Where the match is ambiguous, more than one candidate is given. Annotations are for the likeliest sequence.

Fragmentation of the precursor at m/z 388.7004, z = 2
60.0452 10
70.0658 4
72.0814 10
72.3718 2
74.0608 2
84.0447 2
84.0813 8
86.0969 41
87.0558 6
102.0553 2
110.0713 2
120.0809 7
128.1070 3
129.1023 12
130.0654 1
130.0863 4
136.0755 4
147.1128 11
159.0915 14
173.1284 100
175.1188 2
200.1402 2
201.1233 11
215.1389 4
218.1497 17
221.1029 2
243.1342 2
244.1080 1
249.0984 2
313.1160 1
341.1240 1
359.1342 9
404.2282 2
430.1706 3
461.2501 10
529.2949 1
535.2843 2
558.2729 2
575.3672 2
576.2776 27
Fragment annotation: 147.1128 [y1 +K], 218.1497 [y2 +A], 404.2282 [y3 +W], 461.2501 [y4 +G], 576.2776 [y5 +D], 201.1233 [b2 +SL], 129.1023 [y1-H2O], 130.0863 [y1-NH3], 200.1402 [y2-H2O], 60.0452 [a1], 173.1284 [a2], 244.1080 [GW internal], 359.1342 [DGW internal], 430.1706 [DGWA internal], 84.0813 [imm. K-NH3], 86.0969 [imm. L/I], 159.0915 [imm. W]
Likeliest peptide: SLDGWAK, 99%
Mods: none; Formula: C35H53N9O11; Calculated monoisotopic mass: 775.3865 Da; Intensity explained: 81%; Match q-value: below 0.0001; Source protein: Stearoyl-[acyl-carrier-protein] 9-desaturase 6, chloroplastic (S-ACP-DES6, Q84VY3); Organism: Arabidopsis thaliana; Order not fixed by the main ion series: S1-L2

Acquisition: The sample was sourced from Arabidopsis thaliana. Recorded for this sample: material: seedlings; time: 8 days growth, 6 h biotin labelling; medium: liquid medium; extract: streptavidin-purified biotinylated proteins, on-bead trypsin digest. Digestion: trypsin. Run on Q Exactive Plus.